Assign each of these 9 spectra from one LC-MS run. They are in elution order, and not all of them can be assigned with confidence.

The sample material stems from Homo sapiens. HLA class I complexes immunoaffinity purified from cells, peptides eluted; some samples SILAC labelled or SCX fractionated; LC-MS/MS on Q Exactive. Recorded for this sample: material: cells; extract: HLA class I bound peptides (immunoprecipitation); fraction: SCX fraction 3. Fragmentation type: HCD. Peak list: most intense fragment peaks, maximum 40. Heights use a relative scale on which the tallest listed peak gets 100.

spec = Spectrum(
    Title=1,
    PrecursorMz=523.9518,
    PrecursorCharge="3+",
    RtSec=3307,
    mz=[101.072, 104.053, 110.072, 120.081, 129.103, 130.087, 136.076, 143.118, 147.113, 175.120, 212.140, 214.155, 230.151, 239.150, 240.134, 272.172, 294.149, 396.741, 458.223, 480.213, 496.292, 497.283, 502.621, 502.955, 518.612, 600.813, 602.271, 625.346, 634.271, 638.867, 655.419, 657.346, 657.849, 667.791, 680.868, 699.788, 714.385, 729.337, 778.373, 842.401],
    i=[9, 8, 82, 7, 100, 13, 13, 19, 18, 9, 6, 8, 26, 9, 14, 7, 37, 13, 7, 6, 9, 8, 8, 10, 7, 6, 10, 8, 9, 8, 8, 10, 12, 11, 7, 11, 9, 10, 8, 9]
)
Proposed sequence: KQIATLHAQVADM[Oxidation]K, confident, 99%
Modifications: oxidation on M13; Observed mass: 1568.834 Da
Matched peaks: 129.103 = y1-H2O; 110.072 = imm(H); 294.149 = y2; 230.151 = y2-CH4SO; 147.113 = y1; 240.134 = b2-NH3; 130.087 = y1-NH3; 396.741 = b7++; 657.849 = y12++ M+1; 502.955 = precursor-CH4SO+++ M+1; 657.346 = y12++; 239.150 = b2-H2O; 101.072 = imm(Q); 714.385 = y7-CH4SO; 496.292 = b9++; 655.419 = b6; 625.346 = y12-CH4SO++; 778.373 = y7; 104.053 = imm(M); 502.621 = precursor-CH4SO+++; 120.081 = b2-H2O++; 458.223 = y8++; 600.813 = y11++; 212.140 = b4-H2O++; 480.213 = y4

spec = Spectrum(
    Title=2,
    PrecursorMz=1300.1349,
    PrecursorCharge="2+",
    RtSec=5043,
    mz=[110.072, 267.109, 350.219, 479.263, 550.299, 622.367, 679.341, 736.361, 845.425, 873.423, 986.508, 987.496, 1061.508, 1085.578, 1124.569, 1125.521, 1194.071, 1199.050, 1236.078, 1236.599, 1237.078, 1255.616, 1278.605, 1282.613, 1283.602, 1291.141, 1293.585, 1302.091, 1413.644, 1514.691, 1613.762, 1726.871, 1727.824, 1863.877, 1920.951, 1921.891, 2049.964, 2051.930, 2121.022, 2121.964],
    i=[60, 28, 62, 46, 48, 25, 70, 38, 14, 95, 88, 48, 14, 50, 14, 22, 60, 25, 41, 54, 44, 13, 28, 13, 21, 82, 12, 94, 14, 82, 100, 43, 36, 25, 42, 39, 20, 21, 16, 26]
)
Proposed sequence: VLHEAEGHIVTC[Carbamidomethyl]ETNTGEVYRGK, confident, 99%
Modifications: carbamidomethylation on C12; Observed mass: 2598.255 Da
Matched peaks: 1613.762 = y14; 873.423 = b8; 986.508 = b9; 1291.141 = precursor-H2O++; 1514.691 = y13; 679.341 = b6; 350.219 = b3; 110.072 = imm(H); 1194.071 = y21++; 1236.599 = y11-NH3; 1085.578 = b10; 550.299 = b5; 479.263 = b4; 736.361 = b7; 267.109 = internal HE; 622.367 = y5; 1125.521 = y20++; 2049.964 = y18; 2121.022 = y19; 845.425 = a8; 1413.644 = y12; 1124.569 = y10

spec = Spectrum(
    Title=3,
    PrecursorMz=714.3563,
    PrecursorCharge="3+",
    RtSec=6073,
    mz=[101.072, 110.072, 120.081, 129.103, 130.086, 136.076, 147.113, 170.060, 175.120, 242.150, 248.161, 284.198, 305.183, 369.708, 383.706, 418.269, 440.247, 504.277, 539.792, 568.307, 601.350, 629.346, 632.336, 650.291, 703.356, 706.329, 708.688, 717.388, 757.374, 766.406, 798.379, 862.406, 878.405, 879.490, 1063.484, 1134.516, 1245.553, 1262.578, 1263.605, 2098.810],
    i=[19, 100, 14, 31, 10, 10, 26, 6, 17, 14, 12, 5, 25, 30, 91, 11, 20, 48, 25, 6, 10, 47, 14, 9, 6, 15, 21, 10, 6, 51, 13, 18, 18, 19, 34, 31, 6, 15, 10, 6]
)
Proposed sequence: MREIVHIQAGQC[Carbamidomethyl]GN[Deamidated]QIGTK, probable, 90%; MREIVHIQAGQC[Carbamidomethyl]GNQ[Deamidated]IGTK, unlikely, 10%
The doubt is over which residue is modified.
Modifications: carbamidomethylation on C12 and deamidation on N14; Observed mass: 2140.047 Da
Matched peaks (first sequence): 110.072 = imm(H); 383.706 = b6++; 766.406 = b6; 504.277 = b8++; 629.346 = b5; 1063.484 = y10; 1134.516 = y11; 129.103 = y1-H2O; 147.113 = y1; 305.183 = y3; 539.792 = b9++; 708.688 = precursor-NH3+++; 440.247 = b7++; 101.072 = imm(Q); 879.490 = b7; 878.405 = y8; 862.406 = b15++; 1262.578 = y12; 242.150 = internal IQ; 632.336 = b11++; 798.379 = b14++; 248.161 = y2; 418.269 = y4; 601.350 = a5; 130.086 = y1-NH3; 568.307 = b10++; 1245.553 = y12-NH3

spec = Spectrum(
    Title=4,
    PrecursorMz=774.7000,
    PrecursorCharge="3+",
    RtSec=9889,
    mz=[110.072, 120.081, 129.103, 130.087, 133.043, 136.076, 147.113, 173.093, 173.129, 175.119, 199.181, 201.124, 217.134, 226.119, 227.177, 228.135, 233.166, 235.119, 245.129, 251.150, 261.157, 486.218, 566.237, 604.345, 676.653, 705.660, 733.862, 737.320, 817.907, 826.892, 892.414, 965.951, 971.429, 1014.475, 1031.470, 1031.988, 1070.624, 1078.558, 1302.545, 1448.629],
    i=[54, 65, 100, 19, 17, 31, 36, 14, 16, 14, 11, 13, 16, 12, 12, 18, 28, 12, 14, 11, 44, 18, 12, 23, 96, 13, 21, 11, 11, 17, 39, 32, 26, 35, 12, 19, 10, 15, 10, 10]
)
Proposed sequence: KFIQEN[Deamidated]IFGIC[Carbamidomethyl]PHMTEDNK, possible, 50%; KFIQ[Deamidated]ENIFGIC[Carbamidomethyl]PHMTEDNK, possible, 40%
The doubt is over which residue is modified.
Observed mass: 2321.078 Da
Matched peaks (first sequence): 129.103 = y1-H2O; 120.081 = imm(F); 110.072 = imm(H); 261.157 = y2; 147.113 = y1; 971.429 = y8; 130.087 = y1-NH3; 486.218 = y8++; 133.043 = imm(C(cam)); 1078.558 = b9; 566.237 = y9++; 1031.470 = b17++; 737.320 = y6; 1448.629 = y12

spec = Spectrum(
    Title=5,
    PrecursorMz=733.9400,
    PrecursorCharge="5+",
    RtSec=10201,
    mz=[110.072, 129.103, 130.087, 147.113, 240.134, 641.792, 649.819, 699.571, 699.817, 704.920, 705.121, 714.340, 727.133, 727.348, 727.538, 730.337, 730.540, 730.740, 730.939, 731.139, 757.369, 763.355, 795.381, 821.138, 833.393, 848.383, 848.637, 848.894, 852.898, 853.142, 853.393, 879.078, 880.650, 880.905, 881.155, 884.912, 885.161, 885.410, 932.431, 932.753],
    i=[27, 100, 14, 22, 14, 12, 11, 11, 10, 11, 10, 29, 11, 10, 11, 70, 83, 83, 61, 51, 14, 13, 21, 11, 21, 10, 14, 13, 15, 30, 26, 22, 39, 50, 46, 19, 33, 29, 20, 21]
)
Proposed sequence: KQELEEIC[Carbamidomethyl]HDLEARVEEEEERC[Carbamidomethyl]QHLQAEK at M+1, likely, 75%; KQELEEIC[Carbamidomethyl]HDLEARVEEEEERC[Carbamidomethyl]Q[Deamidated]HLQAEK, unlikely, 5%; anything else, unlikely, 20%
Either deamidation, or the instrument picked a heavier isotope.
Observed mass: 3664.664 Da (M+1 peak)
Matched peaks (first sequence): 129.103 = y1-H2O; 730.540 = precursor-NH3^5 M+1; 730.740 = precursor-NH3^5 M+2; 730.337 = precursor-NH3^5; 730.939 = precursor-NH3^5 M+3; 714.340 = y11++; 110.072 = imm(H); 147.113 = y1; 879.078 = y21+++; 833.393 = y20+++; 932.431 = y22+++; 240.134 = b2-NH3; 757.369 = b6; 130.087 = y1-NH3; 641.792 = b10++; 649.819 = y10++

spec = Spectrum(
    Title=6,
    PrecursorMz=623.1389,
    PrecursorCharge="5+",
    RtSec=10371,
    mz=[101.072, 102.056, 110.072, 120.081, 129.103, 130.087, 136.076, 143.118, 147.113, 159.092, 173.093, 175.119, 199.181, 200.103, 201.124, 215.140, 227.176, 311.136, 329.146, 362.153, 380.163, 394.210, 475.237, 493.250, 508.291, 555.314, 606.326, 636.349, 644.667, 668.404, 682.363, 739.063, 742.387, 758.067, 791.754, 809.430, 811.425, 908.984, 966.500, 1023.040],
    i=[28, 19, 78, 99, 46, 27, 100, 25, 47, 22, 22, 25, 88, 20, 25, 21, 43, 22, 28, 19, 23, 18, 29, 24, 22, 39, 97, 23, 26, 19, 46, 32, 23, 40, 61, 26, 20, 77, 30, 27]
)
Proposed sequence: LLEAQIATGGIIDPVHSHRVPVDVAYQRG, probable, 90%
Modifications: none; Observed mass: 3110.658 Da
Matched peaks: 136.076 = imm(Y); 606.326 = y16+++; 199.181 = a2; 110.072 = imm(H); 908.984 = y16++; 791.754 = y22+++; 682.363 = y18+++; 227.176 = b2; 758.067 = y21+++; 555.314 = b5; 739.063 = y20+++; 966.500 = y17++; 329.146 = internal EAQ; 101.072 = imm(Q); 1023.040 = y18++; 644.667 = y17+++; 742.387 = y13++; 311.136 = internal EAQ-H2O; 173.093 = internal AT; 200.103 = internal AQ; 102.056 = imm(E); 668.404 = b6

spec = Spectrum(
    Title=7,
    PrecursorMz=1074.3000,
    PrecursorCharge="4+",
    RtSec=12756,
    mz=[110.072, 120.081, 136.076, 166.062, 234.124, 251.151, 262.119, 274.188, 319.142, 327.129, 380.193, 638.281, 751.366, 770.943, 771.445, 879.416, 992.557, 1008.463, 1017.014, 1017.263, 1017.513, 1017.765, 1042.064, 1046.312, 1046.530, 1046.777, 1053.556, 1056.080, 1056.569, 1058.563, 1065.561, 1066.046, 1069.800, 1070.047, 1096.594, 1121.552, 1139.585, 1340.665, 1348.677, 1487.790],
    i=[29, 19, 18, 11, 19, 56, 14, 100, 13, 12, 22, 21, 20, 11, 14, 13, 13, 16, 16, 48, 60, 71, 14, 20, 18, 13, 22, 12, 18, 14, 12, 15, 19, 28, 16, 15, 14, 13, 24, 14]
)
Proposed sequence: LHEEEIQELQAQ[Deamidated]IQEQHVQIDVDVSKPDLTAALRDVR, unlikely, 20%; LHEEEIQELQAQIQEQ[Deamidated]HVQIDVDVSKPDLTAALRDVR, unlikely, 20%; LHEEEIQELQAQIQ[Deamidated]EQHVQIDVDVSKPDLTAALRDVR, unlikely, 20%; LHEEEIQELQAQIQEQHVQ[Deamidated]IDVDVSKPDLTAALRDVR, unlikely, 10%; anything else, unlikely, 30%
The doubt is over which residue is modified.
Observed mass: 4293.171 Da
Matched peaks (first sequence): 274.188 = y2; 251.151 = b2; 110.072 = imm(H); 1070.047 = precursor-NH3++++; 1348.677 = y35+++; 380.193 = b3; 638.281 = b5; 751.366 = b6; 1069.800 = precursor-H2O++++; 1096.594 = y20-H2O++; 1008.463 = b8; 1121.552 = b9; 1058.563 = y28+++; 771.445 = y14++ M+1; 1487.790 = y26++; 879.416 = b7; 1056.080 = y19++; 770.943 = y14++

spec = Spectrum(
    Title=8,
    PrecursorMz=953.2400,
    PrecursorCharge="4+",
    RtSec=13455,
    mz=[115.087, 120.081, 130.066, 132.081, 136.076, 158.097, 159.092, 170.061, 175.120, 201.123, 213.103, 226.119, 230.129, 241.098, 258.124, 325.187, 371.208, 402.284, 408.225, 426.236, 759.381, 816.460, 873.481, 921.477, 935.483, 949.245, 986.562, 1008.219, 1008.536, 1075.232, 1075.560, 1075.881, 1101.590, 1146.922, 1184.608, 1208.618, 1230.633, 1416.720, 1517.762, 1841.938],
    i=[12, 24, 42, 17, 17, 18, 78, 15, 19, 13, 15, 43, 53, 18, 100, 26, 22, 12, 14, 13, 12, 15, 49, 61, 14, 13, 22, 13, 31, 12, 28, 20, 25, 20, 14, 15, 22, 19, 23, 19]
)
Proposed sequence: WALSQSN[Deamidated]PSALRETVVEVPQVTWEDIGGLEDVKR, possible, 45%; WALSQ[Deamidated]SNPSALRETVVEVPQVTWEDIGGLEDVKR, unlikely, 25%; WALSQSNPSALRETVVEVPQVTWEDIGGLEDVKR at M+1, unlikely, 20%
Observed mass: 3808.931 Da
Matched peaks (first sequence): 258.124 = b2; 159.092 = imm(W); 921.477 = y16++; 230.129 = a2; 873.481 = y8; 226.119 = internal PQ; 1075.560 = y29+++; 325.187 = internal VPQ; 1101.590 = y10; 1517.762 = y13; 986.562 = y9; 371.208 = b3; 1230.633 = y11; 1416.720 = y12; 175.120 = y1; 1841.938 = y16; 1208.618 = y33+++; 816.460 = y7; 935.483 = b17++; 426.236 = internal PQVT; 201.123 = internal LS; 759.381 = y13++; 402.284 = y3

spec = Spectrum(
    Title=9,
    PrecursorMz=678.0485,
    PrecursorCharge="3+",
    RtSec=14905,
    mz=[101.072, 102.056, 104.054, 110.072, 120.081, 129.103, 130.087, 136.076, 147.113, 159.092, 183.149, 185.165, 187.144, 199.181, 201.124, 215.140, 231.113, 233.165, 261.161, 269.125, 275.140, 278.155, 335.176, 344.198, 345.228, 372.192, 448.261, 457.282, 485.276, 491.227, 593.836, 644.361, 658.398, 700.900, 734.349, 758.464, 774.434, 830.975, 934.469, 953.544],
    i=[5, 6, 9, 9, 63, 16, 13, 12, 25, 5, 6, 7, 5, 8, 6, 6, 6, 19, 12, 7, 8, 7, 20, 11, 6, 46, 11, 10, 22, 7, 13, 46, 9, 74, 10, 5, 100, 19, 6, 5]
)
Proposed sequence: [Gln->pyro-Glu]-QFLLFLTGSDRIPILGMK, confident, 99%
Modifications: cyclisation to pyroglutamate on the N-terminus; Observed mass: 2031.124 Da
Matched peaks: 774.434 = y14++; 700.900 = y13++; 120.081 = imm(F); 372.192 = b3; 644.361 = y12++; 147.113 = y1; 485.276 = b4; 335.176 = y3; 830.975 = y15++; 233.165 = internal FL-CO; 129.103 = y1-H2O; 593.836 = y11++; 130.087 = y1-NH3; 261.161 = internal FL; 448.261 = y4; 344.198 = a3; 457.282 = a4; 104.054 = imm(M); 658.398 = y6; 278.155 = y2; 231.113 = a2; 215.140 = internal LT; 101.072 = imm(Q); 187.144 = internal LT-CO